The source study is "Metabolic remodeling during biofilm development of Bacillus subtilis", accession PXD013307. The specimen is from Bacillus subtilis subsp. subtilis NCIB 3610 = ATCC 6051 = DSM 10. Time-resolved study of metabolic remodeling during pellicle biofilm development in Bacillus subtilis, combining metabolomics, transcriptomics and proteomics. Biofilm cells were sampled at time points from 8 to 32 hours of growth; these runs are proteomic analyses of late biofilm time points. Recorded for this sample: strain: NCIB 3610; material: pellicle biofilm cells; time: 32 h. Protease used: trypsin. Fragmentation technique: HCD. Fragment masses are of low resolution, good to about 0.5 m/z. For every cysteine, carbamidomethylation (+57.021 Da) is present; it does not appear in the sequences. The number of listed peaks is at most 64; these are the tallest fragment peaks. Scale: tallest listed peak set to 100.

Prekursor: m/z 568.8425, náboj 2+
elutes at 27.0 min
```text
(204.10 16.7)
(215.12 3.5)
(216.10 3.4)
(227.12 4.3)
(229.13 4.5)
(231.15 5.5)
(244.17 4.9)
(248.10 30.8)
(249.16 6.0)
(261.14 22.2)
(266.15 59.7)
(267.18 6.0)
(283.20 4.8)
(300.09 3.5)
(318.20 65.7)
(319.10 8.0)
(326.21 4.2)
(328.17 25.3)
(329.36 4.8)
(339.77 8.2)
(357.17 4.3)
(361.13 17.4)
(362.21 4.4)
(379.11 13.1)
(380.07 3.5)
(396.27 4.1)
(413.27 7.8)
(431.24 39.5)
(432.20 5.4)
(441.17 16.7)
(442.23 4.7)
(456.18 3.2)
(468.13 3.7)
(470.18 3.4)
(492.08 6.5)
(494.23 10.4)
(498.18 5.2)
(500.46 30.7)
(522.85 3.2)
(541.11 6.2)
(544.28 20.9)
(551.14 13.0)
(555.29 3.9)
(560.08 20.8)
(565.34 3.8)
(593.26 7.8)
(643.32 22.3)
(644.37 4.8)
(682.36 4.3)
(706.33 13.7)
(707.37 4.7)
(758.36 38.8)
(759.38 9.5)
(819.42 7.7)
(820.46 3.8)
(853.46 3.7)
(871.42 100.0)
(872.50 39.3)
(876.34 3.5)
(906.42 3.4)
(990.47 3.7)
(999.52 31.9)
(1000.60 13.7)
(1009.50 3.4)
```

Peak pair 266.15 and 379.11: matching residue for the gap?
The residue mass of leucine or isoleucine (L/I) is 113.08, which matches the gap of 112.96.

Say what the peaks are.
y2 = 204.10; y3 = 261.14; y4 = 318.20; y5 = 431.24; y6 = 544.28; y7 = 643.32; y8 = 758.36; y9 = 871.42; y10 = 999.52; y10++ = 500.46; b2 = 266.15; b3 = 379.11; b4 = 494.23; b5 = 593.26; b6 = 706.33; b7 = 819.42; b10 = 990.47; y4-H2O = 300.09; y9-H2O = 853.46; b2-H2O = 248.10; b3-H2O = 361.13; precursor-H2O++ = 560.08; b3 M+1 = 380.07; y5 M+1 = 432.20; y7 M+1 = 644.37; b6 M+1 = 707.37; y8 M+1 = 759.38; b7 M+1 = 820.46; y9 M+1 = 872.50; y10 M+1 = 1000.60

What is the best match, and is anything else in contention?
HKIDVLLGGGK, 99%

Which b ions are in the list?
b2, b3, b4, b5, b6, b7 and b10.

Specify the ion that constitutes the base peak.
m/z 871.42 = y9; the last 9 residues (IDVLLGGGK), charge 1+.

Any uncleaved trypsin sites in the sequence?
Total missed: 1 (after K2).

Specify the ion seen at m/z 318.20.
That peak, m/z 318.20, is y4: the last 4 residues (GGGK), charge 1+.